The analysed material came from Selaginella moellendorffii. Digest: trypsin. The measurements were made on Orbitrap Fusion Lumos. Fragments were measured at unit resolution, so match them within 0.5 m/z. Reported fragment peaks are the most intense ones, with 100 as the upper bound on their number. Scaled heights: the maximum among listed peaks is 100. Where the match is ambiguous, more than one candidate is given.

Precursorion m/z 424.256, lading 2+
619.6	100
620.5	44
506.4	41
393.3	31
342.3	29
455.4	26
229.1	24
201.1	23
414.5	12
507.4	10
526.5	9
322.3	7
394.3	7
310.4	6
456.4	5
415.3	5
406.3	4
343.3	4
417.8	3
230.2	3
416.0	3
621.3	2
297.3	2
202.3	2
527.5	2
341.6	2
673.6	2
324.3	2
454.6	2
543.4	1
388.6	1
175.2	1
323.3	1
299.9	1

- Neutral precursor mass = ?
  846.497 Da. Working: subtract the proton mass 1.00728 from the m/z, then multiply by 2.

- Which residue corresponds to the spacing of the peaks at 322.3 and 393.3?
  Peak-to-peak difference 71.0; matches alanine (A), residue mass 71.0.

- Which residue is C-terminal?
  Residue: arginine (R).

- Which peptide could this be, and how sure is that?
  1. DILLAFR (prob. 99%)

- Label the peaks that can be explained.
  175.2 y1
322.3 y2
393.3 y3
506.4 y4
619.6 y5
310.4 y5²⁺
229.1 b2
342.3 b3
455.4 b4
526.5 b5
201.1 a2
394.3 y3+i
456.4 b4+i
507.4 y4+i
527.5 b5+i
620.5 y5+i